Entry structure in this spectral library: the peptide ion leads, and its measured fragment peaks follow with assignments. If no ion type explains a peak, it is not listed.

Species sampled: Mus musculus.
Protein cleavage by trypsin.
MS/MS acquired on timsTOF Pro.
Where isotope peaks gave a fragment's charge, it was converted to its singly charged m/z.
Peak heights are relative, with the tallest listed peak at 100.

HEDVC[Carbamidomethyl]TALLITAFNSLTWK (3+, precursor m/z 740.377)
```text
[333.193,4%] [y2+]
[434.236,13%] [y3+]
[547.322,7%] [y4+]
[634.355,4%] [y5+]
[641.231,7%] [b5+]
[724.268,11%] [b6-H2O+]
[742.280,16%] [b6+]
[748.396,6%] [y6+]
[795.306,15%] [b7-H2O+]
[813.319,70%] [b7+]
[895.464,37%] [y7+]
[926.401,100%] [b8+]
[966.501,27%] [y8+]
[1039.485,46%] [b9+]
[1067.550,50%] [y9+]
[1180.633,9%] [y10+]
[1235.613,11%] [b11-H2O+]
[1253.611,7%] [b11+]
[1306.632,6%] [b12-H2O+]
```
Confidence: almost certain, 99%

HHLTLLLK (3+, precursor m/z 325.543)
```text
[236.128,17%] [b4-H2O++]
[247.129,10%] [a2+]
[251.149,13%] [HL internal]
[260.197,30%] [y2+]
[275.125,68%] [b2+]
[334.187,12%] [HLT-H2O internal]
[352.194,11%] [HLT internal]
[370.197,100%] [b3-H2O+]
[373.280,16%] [y3+]
[388.209,26%] [b3+]
[471.245,40%] [b4-H2O+]
[486.362,8%] [y4+]
[489.256,12%] [b4+]
[574.343,11%] [a5+]
[584.324,15%] [b5-H2O+]
[587.407,7%] [y5+]
[602.336,5%] [b5+]
```
Confidence: almost certain, 99%